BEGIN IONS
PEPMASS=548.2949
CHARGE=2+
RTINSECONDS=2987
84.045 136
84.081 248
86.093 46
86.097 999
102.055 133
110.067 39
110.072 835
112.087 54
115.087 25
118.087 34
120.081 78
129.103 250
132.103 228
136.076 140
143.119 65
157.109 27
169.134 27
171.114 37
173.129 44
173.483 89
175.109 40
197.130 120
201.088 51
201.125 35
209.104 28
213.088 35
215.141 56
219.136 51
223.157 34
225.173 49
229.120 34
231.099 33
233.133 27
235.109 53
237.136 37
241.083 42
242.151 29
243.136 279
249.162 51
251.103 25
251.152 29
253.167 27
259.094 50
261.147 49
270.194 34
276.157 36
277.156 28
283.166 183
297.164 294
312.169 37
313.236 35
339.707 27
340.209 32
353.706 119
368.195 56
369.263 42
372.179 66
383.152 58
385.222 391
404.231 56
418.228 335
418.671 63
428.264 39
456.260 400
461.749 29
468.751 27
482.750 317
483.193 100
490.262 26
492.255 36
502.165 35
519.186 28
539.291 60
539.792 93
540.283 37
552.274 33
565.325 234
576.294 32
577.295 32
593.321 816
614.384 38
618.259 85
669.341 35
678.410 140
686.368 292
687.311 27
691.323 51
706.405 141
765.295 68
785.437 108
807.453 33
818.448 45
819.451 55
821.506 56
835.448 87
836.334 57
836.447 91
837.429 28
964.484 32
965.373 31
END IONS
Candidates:
  RLDAHIEEL (0.99)
Modifications: none | Formula: C47H78N14O16 | Precursor mass error: +2.9 ppm | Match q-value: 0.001 | Observed mass: 1094.575 Da | Residues the ladder does not order: R1-L2
Annotated peaks:
84.045 E-H2O immonium
86.097 L/I immonium
102.055 E immonium
110.072 H immonium
112.087 R-NH3 immonium
132.103 y1
201.125 int. LD-CO
209.104 int. AH
223.157 int. HI-CO
229.120 int. LD
231.099 int. EE-CO
241.083 int. EE-H2O
243.136 y2-H2O
251.152 int. HI
253.167 b2-NH3
259.094 int. EE
261.147 y2
270.194 b2
297.164 b5++
353.706 b6++
368.195 b3-NH3
372.179 y3-H2O
385.222 b3
418.228 b7++
428.264 a4
456.260 b4
482.750 b8++
539.291 prec-H2O++
565.325 a5
576.294 b5-NH3
593.321 b5
678.410 a6
706.405 b6
807.453 a7
835.448 b7
836.447 b7 iso1
964.484 b8

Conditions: Sample: Homo sapiens. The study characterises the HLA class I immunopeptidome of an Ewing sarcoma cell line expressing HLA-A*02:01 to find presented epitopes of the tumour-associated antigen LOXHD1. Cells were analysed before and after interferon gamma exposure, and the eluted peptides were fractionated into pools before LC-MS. Recorded for this sample: run type: fraction series; strain: SK-N-MC expressing HLA-A*02:01; material: cells; health: Ewing sarcoma; treatment: interferon gamma; dose: 100 IU/mL; time: 24 h; extract: HLA class I peptides (bb7.2 immunoprecipitation); fraction: 9. Digestion enzyme: none used. Spectra were acquired by HCD fragmentation; the instrument was Orbitrap Fusion.